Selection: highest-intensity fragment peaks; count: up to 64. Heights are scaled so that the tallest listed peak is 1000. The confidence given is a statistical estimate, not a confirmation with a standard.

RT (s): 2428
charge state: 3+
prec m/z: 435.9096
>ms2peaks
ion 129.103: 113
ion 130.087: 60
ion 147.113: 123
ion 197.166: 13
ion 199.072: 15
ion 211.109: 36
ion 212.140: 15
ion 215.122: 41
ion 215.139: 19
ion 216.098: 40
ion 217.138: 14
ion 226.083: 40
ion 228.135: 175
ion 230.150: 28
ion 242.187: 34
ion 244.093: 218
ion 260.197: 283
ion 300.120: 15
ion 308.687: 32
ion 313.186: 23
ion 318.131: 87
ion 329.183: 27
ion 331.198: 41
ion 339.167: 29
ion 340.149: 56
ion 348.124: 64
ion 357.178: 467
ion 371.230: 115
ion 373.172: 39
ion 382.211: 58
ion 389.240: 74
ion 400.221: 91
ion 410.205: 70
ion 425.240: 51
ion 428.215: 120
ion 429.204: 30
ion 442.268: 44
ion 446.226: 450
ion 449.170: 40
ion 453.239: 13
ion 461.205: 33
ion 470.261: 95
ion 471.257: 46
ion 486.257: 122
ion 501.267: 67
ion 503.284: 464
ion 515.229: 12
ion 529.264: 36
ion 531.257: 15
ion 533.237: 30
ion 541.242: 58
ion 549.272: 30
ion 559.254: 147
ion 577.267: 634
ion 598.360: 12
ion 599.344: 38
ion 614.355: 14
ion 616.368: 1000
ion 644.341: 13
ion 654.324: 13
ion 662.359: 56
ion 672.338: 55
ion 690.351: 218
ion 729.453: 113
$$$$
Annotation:
* 129.103 = y1-18
* 130.087 = y1-17
* 147.113 = y1
* 212.140 = b2-18
* 216.098 = int NE-28
* 226.083 = int NE-18
* 228.135 = int LN
* 230.150 = b2
* 242.187 = y2-18
* 244.093 = int NE
* 260.197 = y2
* 300.120 = int TTD-18
* 308.687 = y5^2+
* 313.186 = b3-18
* 318.131 = int TTD
* 331.198 = b3
* 339.167 = int LNE-18
* 348.124 = int TDM
* 357.178 = int LNE
* 371.230 = y3-18
* 389.240 = y3
* 428.215 = b4-18
* 429.204 = b4-17
* 446.226 = b4
* 449.170 = int TTDM
* 461.205 = int TDMI
* 470.261 = int ILNE
* 486.257 = y4-17
* 503.284 = y4
* 549.272 = a5
* 559.254 = b5-18
* 577.267 = b5
* 598.360 = y5-18
* 599.344 = y5-17
* 616.368 = y5
* 662.359 = a6
* 672.338 = b6-18
* 690.351 = b6
* 729.453 = y6
Assignment: KTTDMILNEIK (99%)
PTMs: none; Elemental formula: C56H100N14O19S; Calculated mass: 1304.7010 Da; Protein's organism: Homo sapiens

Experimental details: Taxon: Homo sapiens. Digested with trypsin. The data were collected using HCD fragmentation.